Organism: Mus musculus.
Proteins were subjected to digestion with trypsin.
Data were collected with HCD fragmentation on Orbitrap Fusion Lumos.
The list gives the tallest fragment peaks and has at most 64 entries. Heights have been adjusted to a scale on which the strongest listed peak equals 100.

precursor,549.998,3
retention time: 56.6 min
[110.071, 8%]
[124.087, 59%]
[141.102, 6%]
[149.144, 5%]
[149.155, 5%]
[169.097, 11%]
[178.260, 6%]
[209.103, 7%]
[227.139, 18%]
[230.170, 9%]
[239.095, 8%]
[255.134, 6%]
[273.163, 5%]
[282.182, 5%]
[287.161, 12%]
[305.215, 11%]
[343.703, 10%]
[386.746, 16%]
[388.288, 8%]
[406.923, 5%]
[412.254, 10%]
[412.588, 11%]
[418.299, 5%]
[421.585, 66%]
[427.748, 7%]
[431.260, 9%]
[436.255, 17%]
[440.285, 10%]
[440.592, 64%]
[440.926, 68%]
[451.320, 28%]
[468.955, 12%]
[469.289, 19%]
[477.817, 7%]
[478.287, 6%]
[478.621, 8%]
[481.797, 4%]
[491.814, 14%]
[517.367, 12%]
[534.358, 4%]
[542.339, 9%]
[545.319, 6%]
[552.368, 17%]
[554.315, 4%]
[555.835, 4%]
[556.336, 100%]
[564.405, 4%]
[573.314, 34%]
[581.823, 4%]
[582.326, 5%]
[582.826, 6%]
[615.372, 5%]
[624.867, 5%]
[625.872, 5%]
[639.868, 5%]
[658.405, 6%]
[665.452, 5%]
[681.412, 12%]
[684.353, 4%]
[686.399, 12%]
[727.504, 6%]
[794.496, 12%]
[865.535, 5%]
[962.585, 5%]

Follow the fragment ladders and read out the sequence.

Since the precursor at m/z 549.998 has charge 3+, its neutral mass is 1646.972 Da.

Series: y; read from: C-terminus; start: water plus a proton (19.018):
y1 451.320: +432.302 = K(+304.21)
y2 552.368: +101.048 = T
y3 681.412: +129.044 = E
y4 794.496: +113.084 = L/I
y5 865.535: +71.039 = A
y6 962.585: +97.050 = P
From the last y ion up to MH+: 685.39 = a gap of unknown composition

Starting from a proton (1.007), the b series reads from the N-terminus:
b1 436.255: +435.248 = M with the terminal +304.21
b2 573.314: +137.059 = H
b3 686.399: +113.085 = L/I

The matched peptide is (+304.21)-MHLPALETK(+304.21), calculated mass 1646.967 Da. The mass differences alone cannot distinguish L from I.

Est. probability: 0.99
Marked peaks: imm(H) at 110.071 | internal LPA at 282.182 | b2++ at 287.161 | cleaved tag at 305.215 | b3++ at 343.703 | b5++ at 427.748 | b1 at 436.255 | y1 at 451.320 | y6++ at 481.797 | y2-H2O at 534.358 | a2 at 545.319 | y2 at 552.368 | b2 at 573.314 | a3 at 658.405 | y3 at 681.412 | b3 at 686.399 | y4 at 794.496 | y5 at 865.535 | y6 at 962.585